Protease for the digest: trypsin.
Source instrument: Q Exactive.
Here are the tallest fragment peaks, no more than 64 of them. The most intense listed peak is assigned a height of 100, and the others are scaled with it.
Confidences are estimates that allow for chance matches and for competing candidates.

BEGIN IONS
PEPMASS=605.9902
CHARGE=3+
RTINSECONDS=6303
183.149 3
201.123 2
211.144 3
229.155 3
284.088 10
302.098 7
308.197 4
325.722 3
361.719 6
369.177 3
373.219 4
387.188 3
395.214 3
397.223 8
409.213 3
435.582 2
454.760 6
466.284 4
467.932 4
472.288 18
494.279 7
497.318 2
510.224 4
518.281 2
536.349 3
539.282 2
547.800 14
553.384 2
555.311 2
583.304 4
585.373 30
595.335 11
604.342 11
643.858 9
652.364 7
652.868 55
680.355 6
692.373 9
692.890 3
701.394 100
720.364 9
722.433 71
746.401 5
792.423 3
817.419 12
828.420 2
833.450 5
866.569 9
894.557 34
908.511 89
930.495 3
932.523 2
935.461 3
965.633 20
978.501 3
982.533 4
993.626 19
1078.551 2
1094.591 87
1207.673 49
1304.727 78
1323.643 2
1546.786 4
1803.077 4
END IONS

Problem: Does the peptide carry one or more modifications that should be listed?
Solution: No modification to report.

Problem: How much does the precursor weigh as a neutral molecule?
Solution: Taking the proton mass 1.00728 off the m/z and then multiplying by 3 gives 1814.949 Da.

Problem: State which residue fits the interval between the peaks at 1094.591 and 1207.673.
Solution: A gap of 113.082 fits leucine or isoleucine (L/I), residue mass 113.084.

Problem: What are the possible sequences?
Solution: EGDLPPLWWHIVTRP - very high

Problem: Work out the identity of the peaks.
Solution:
373.219: y3
472.288: y4
585.373: y5
722.433: y6
361.719: y6++
908.511: y7
454.760: y7++
1094.591: y8
547.800: y8++
1207.673: y9
604.342: y9++
1304.727: y10
652.868: y10++
701.394: y11++
302.098: b3
539.282: y8-NH3++
595.335: y9-H2O++
643.858: y10-H2O++
284.088: b3-H2O
183.149: int(LP-CO)
201.123: int(VT)
211.144: int(LP)
308.197: int(LPP)
397.223: int(PLW)
494.279: int(PPLW)
510.224: int(WWH)
583.304: int(PLWW)
680.355: int(PPLWW)
720.364: int(PLWWH)
817.419: int(PPLWWH)
833.450: int(PLWWHI)

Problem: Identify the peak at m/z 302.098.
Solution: The ion b3 gives the peak at m/z 302.098; it corresponds to the first 3 residues (EGD), charge 1+.

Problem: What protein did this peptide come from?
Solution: NADH dehydrogenase [ubiquinone] 1 beta subcomplex subunit 9 (Ndufb9, Q9CQJ8), residues 160 to 174.

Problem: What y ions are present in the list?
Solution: y3, y4, y5, y6, y7, y8, y9, y10 and y11.